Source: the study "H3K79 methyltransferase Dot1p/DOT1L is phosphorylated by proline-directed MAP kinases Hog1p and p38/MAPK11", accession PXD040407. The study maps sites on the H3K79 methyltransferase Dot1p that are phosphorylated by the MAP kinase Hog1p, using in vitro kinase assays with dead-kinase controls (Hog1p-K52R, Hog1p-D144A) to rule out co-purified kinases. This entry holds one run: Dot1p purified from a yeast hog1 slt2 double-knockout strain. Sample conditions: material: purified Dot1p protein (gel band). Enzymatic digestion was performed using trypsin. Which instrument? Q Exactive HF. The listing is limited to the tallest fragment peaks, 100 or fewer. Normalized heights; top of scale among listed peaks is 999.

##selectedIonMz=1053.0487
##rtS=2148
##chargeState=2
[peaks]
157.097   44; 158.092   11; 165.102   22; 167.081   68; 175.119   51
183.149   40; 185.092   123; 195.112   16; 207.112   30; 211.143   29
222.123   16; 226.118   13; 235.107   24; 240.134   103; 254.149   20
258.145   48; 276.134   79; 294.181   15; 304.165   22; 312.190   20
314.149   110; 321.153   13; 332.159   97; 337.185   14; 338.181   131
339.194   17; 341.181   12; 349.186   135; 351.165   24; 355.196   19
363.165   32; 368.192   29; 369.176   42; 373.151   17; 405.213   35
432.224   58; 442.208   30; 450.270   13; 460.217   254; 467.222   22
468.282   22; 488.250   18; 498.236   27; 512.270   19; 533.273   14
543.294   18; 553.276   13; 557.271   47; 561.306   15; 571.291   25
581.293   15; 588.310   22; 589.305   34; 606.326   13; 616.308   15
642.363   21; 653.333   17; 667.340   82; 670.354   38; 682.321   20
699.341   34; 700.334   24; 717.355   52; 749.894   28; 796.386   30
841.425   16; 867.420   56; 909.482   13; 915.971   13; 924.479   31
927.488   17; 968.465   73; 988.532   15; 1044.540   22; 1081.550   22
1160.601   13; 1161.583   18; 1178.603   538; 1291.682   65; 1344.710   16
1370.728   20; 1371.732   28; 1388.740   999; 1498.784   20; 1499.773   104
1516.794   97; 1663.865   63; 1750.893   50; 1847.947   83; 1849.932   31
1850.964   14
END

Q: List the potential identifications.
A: EKPSFQPLPLTAESLEYR
Chance of being right: 0.99

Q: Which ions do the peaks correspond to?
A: y1 = 175.119 | y2 = 338.181 | y3 = 467.222 | y5 = 667.340 | y6 = 796.386 | y7 = 867.420 | y8 = 968.465 | y9 = 1081.550 | y10 = 1178.603 | y11 = 1291.682 | y12 = 1388.740 | y13 = 1516.794 | y14 = 1663.865 | y15 = 1750.893 | y16 = 1847.947 | y16 2+ = 924.479 | y17 2+ = 988.532 | b2 = 258.145 | b3 = 355.196 | b6 = 717.355 | b8 = 927.488 | y1-NH3 = 158.092 | y2-NH3 = 321.153 | y10-H2O = 1160.601 | y10-NH3 = 1161.583 | y10-NH3 2+ = 581.293 | y12-H2O = 1370.728 | y13-H2O = 1498.784 | y13-NH3 = 1499.773 | y13-H2O 2+ = 749.894 | y16-NH3 2+ = 915.971 | b2-H2O = 240.134 | b3-H2O = 337.185 | b5-H2O = 571.291 | b6-H2O = 699.341 | b6-NH3 = 700.334 | b8-H2O = 909.482 | precursor-NH3 2+ = 1044.540 | internal-PS-CO = 157.097 | internal-PS-H2O = 167.081 | internal-PL-CO = 183.149 | internal-PS = 185.092 | internal-SF-CO = 207.112 | internal-PL = 211.143 | internal-QP = 226.118 | internal-SF = 235.107 | internal-FQ = 276.134 | internal-PLT-H2O = 294.181 | internal-PLT = 312.190 | internal-PSF-H2O = 314.149 | internal-PSF = 332.159 | internal-SFQ = 363.165 | internal-PSFQ = 460.217 | internal-PLTAE = 512.270 | internal-PSFQP = 557.271 | internal-PSFQPL = 670.354 | y12-H2O isotope = 1371.732

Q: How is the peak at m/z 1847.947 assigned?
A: It is y16 at m/z 1847.947: the last 16 residues (PSFQPLPLTAESLEYR), charge 1+.

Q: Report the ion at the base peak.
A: The peak at m/z 1388.740 is y12: the last 12 residues (PLPLTAESLEYR), charge 1+.

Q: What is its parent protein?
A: Protein SSD1 (SSD1, P24276), residues 672 to 689.

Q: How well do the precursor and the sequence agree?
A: theoretical_mz=1053.0493; error=-0.6 ppm.